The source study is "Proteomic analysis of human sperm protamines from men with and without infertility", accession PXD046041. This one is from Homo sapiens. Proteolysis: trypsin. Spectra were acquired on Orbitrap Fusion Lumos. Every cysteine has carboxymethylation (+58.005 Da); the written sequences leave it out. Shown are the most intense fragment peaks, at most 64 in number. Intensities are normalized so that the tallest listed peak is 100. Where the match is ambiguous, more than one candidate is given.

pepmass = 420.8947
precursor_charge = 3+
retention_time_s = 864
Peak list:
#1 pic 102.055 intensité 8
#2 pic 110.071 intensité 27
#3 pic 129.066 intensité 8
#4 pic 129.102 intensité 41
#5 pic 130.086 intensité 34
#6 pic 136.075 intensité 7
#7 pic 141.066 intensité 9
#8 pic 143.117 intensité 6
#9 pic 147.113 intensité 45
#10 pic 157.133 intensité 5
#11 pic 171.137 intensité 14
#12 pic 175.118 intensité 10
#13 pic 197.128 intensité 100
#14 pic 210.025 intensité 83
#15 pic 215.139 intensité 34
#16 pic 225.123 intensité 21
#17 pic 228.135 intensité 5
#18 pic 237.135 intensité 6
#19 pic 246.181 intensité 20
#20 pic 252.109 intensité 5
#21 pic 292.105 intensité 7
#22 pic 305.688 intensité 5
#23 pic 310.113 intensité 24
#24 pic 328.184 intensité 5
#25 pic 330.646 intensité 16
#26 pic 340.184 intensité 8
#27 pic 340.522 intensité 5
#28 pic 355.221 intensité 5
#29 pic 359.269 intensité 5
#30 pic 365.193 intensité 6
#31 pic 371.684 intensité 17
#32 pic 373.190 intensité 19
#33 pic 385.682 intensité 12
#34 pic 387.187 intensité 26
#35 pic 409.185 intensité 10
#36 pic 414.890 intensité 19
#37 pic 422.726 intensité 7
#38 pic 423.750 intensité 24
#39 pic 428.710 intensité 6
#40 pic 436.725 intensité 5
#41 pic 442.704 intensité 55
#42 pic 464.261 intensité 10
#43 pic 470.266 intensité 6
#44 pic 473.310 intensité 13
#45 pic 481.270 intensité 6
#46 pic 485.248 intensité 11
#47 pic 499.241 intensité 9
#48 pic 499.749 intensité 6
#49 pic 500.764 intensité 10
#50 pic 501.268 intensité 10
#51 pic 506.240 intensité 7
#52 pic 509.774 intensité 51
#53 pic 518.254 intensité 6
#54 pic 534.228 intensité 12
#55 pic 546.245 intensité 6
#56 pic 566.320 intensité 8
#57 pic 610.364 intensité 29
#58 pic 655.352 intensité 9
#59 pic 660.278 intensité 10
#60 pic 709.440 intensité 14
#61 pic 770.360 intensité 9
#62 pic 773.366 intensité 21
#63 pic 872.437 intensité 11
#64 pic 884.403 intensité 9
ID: ELGDHVHNLVK
Match probability: 0.99
Molecular formula: C55H89N17O17
Theoretical neutral mass: 1259.6622 Da
Precursor error: +0.0 ppm
Explained intensity: 58%
Backbone bonds with an ion: 10 of 10
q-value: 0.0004
Taxon: Homo sapiens
Neutral mass: 1259.662 Da
Stretches of unproven order: none
Peak labels: 102.055 is a1, 110.071 is immonium H, 129.102 is y1-H2O, 130.086 is y1-NH3, 147.113 is y1, 215.139 is a2, 225.123 is b2-H2O, 228.135 is int(NL), 237.135 is int(HV), 246.181 is y2, 252.109 is int(HN), 305.688 is y5++, 310.113 is int(GDH), 340.184 is y9+++, 355.221 is y6++, 359.269 is y3, 365.193 is int(HNL), 385.682 is b7-H2O++, 409.185 is int(GDHV), 414.890 is precursor-H2O+++, 423.750 is y7++, 442.704 is b8-H2O++, 464.261 is int(VHNL), 473.310 is y4, 481.270 is y8++, 499.241 is b9-H2O++, 500.764 is y9-H2O++, 501.268 is y9-NH3++, 509.774 is y9++, 534.228 is b5-H2O, 566.320 is y10++, 610.364 is y5, 709.440 is y6, 770.360 is b7-H2O, 884.403 is b8-H2O